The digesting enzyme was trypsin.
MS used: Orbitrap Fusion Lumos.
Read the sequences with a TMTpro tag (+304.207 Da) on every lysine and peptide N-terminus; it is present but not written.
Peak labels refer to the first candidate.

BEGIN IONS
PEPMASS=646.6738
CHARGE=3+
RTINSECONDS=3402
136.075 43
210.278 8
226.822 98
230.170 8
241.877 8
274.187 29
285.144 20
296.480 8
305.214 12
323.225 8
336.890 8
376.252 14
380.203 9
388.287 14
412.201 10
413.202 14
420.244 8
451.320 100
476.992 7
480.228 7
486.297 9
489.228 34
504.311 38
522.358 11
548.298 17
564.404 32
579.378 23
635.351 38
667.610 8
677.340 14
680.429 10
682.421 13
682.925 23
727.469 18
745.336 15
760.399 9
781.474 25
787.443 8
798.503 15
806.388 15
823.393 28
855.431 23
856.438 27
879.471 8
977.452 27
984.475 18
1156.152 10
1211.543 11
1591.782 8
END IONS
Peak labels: {"451.320": "y1", "136.075": "immonium Y", "564.404": "y2", "274.187": "y2-NH3++", "977.452": "b6", "781.474": "y4-NH3", "727.469": "y3", "548.298": "b2", "798.503": "y4", "806.388": "b4", "677.340": "b3", "305.214": "cleaved tag", "1211.543": "b8", "420.244": "b1"}
Sequence: DQEENGYAYIK
Assignment confidence: firm, 99%
Lower-ranked matches: none found
PTMs: only the fixed ones
Intensity explained: 38%
Cleavages seen: 9 of 10
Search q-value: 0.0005
Order not shown by the fragments: N5-G6